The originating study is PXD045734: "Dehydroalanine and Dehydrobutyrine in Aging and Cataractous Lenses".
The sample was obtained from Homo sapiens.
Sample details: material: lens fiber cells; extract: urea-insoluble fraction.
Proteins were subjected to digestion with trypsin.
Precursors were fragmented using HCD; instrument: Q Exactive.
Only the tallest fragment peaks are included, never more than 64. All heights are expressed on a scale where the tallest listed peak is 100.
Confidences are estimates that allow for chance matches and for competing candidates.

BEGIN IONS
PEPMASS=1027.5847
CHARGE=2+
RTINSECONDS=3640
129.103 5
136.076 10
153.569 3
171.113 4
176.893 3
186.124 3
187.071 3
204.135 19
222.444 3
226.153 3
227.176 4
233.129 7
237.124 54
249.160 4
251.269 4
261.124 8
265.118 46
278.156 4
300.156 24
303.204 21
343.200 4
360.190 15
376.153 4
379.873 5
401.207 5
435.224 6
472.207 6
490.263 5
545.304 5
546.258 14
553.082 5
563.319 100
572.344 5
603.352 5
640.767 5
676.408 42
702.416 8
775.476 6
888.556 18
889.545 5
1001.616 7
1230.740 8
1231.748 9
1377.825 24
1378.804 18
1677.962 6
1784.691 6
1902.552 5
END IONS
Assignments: 204.135 is y2; 303.204 is y3; 563.319 is y5; 676.408 is y6; 775.476 is y7; 888.556 is y8; 1230.740 is y11; 1377.825 is y12; 265.118 is b2; 435.224 is b4; 129.103 is y1-18; 186.124 is y2-18; 360.190 is b3-18; 546.258 is b5-18; 237.124 is a2; 171.113 is int(IG); 187.071 is int(GE); 227.176 is int(IL); 233.129 is int(PY-28); 261.124 is int(PY); 300.156 is int(IGE); 343.200 is int(TQI); 136.076 is Y immonium; 1231.748 is y11 isotope
Suggested sequence: TYIGEIFTQILVLPYVGK
Probability correct: 0.99
Chemical formula: C100H156N20O26; Intensity explained: 78%; Taxon: Homo sapiens